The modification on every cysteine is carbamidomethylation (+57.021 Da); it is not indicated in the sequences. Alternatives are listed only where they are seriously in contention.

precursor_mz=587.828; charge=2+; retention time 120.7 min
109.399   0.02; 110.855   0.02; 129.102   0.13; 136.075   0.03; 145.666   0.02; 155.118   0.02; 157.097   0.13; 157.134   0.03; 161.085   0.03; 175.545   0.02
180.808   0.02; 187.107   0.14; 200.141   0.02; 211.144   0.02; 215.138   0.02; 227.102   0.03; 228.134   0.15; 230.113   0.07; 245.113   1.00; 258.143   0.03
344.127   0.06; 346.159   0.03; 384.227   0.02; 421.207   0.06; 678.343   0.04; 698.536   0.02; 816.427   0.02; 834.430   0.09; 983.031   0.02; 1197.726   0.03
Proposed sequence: GVALGVEKPGTF
Reliability: 90%
Not ruled out: none
PTMs: none; Elemental formula: C54H87N13O16; Calculated monoisotopic mass: 1173.6394 Da; Bond coverage: 5 of 11; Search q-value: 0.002; Protein: Outer envelope pore protein 24, chloroplastic (LOC112292304, A9SCY3); Protein's organism: Physcomitrium patens; Neutral mass: 1173.641 Da; Specificity: one end was not made by the enzyme
Explained peaks:
109.399   0.02 = ?; 110.855   0.02 = ?; 129.102   0.13 = a2; 136.075   0.03 = ?; 145.666   0.02 = ?; 155.118   0.02 = ?; 157.097   0.13 = b2; 157.134   0.03 = ?; 161.085   0.03 = ?; 175.545   0.02 = ?
180.808   0.02 = ?; 187.107   0.14 = ?; 200.141   0.02 = a3; 211.144   0.02 = ?; 215.138   0.02 = ?; 227.102   0.03 = ?; 228.134   0.15 = b3; 230.113   0.07 = ?; 245.113   1.00 = ?; 258.143   0.03 = ?
344.127   0.06 = ?; 346.159   0.03 = ?; 384.227   0.02 = ?; 421.207   0.06 = y4; 678.343   0.04 = y6; 698.536   0.02 = ?; 816.427   0.02 = y8-H2O; 834.430   0.09 = y8; 983.031   0.02 = ?; 1197.726   0.03 = ?

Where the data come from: Origin (species): Physcomitrium patens. Conditions of this sample: material: protonema; treatment: high light; time: 1 h; mixed genotypes: wild type background (plastid roGFP2 sensor line) and gr1 knockout. Proteins were cut into peptides with trypsin. Instrument: Q Exactive; fragmentation: HCD.